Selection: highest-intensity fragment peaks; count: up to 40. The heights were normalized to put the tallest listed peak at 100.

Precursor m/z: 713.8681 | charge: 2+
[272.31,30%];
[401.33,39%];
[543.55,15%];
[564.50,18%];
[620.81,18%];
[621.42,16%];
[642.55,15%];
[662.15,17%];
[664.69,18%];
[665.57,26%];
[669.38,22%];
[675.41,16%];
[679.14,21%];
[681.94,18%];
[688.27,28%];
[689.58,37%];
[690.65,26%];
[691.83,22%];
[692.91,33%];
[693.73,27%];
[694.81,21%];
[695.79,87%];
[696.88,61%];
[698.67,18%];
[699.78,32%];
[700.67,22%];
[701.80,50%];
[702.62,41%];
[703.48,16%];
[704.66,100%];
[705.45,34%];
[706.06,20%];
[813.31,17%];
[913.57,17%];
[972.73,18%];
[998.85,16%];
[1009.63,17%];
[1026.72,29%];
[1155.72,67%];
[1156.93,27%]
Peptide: SVLEQNNQLEPR
ID confidence: very high, 99%
Also possible: none found
Modifications: none
Precursor error: +0.3 ppm
Matched intensity: 30%
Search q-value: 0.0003
Protein: Pre-mRNA-splicing factor 38 (SELMODRAFT_404193, D8QUJ9)
Location: 169-180
Protein's organism: Selaginella moellendorffii
Observed mass: 1425.722 Da
Order not shown by the fragments: S1-L3, Q5-N7, P11-R12
Assignments:
* 272.31 = y2 or a3
* 401.33 = y3
* 564.50 = y9^2+
* 642.55 = y5
* 704.66 = prec-18^2+
* 913.57 = b8
* 998.85 = y8
* 1009.63 = b9-17
* 1026.72 = b9
* 1155.72 = b10

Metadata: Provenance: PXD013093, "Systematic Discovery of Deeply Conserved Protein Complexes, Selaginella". Source organism: Selaginella moellendorffii. Sample conditions: run type: fraction series; material: green tissue; extract: native protein extract, size exclusion chromatography; fraction: SEC fraction 05. Digestion: trypsin. The peptides were measured on Orbitrap Fusion Lumos. The fragment scans are low resolution (about ±0.5 m/z).